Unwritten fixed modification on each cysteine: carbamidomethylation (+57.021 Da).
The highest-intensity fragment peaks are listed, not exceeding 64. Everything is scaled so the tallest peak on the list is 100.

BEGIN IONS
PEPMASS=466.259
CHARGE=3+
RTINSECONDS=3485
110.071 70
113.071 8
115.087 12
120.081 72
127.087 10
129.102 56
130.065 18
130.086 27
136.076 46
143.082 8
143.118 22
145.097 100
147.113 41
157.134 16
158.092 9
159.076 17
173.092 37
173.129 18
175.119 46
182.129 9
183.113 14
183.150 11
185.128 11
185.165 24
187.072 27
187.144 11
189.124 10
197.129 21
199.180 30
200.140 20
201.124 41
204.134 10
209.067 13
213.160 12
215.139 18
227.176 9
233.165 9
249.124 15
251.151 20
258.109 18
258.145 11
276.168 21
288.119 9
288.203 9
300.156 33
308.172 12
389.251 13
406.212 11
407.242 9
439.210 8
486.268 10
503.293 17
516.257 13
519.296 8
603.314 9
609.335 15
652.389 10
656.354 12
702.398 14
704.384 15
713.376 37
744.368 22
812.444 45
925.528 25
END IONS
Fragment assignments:
147.11: y1
406.21: y3
519.30: y4
656.35: y5
713.38: y6
812.44: y7
925.53: y8
173.09: b2
288.12: b3
129.10: y1-H2O
130.09: y1-NH3
258.15: y2-NH3
145.10: a2
258.11: internal ADA
300.16: internal DAL
308.17: internal GHL
407.24: internal IVGH
439.21: internal GHLM
110.07: imm. H
Putative IDs:
* TADALIVGHLMQK | 0.99
Mods: none | Formula: C61H105N17O18S | Calculated mass: 1395.7544 Da | Explained intensity: 41% | Cleavages seen: 9 of 12 | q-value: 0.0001 | Protein: GTPase HflX (hflX, A0A857DMF2) | Location: 218-230 | Taxon: Dehalobacter restrictus | Precursor neutral mass: 1395.755 Da | Residues whose order the peaks leave open: T1-A2, A4-L5, M11-Q12

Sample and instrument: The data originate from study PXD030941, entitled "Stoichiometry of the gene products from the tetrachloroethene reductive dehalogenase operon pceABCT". The biological source of the sample is Dehalobacter restrictus. Cleaved with trypsin. Peptides were fragmented with HCD and the spectra were recorded on Orbitrap Exploris 480.